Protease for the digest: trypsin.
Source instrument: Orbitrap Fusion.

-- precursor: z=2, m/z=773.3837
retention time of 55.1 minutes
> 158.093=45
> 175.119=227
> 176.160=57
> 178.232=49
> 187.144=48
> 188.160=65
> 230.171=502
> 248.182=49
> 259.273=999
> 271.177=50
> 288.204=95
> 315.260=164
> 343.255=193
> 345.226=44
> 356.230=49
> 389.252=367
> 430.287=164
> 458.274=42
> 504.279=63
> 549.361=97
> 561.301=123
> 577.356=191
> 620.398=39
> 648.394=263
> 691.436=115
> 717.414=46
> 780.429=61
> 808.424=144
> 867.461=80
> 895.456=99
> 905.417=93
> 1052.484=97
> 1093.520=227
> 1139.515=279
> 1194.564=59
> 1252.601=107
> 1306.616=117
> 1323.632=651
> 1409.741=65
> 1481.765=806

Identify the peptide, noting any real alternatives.
(tmt)-LSFAC(cam)SM(ox)DTLR
Assignment confidence: 99%
Lower-ranked matches: none close

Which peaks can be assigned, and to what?
m/z 230.17: intact tag
m/z 389.25: y(3)+
m/z 1139.52: b(8)-H2O+
m/z 648.39: b(4)+
m/z 1093.52: b(8)-CH4SO+
m/z 175.12: y(1)+
m/z 343.26: b(1)+
m/z 577.36: b(3)+
m/z 315.26: a(1)+
m/z 430.29: b(2)+
m/z 808.42: b(5)+
m/z 895.46: b(6)+
m/z 549.36: a(3)+
m/z 1052.48: y(9)-CH4SO+
m/z 288.20: y(2)+
m/z 905.42: y(8)-CH4SO+
m/z 867.46: a(6)+
m/z 504.28: y(4)+
m/z 780.43: a(5)+
m/z 1194.56: b(9)-CH4SO+
m/z 271.18: y(2)-NH3+
m/z 158.09: y(1)-NH3+
m/z 620.40: a(4)+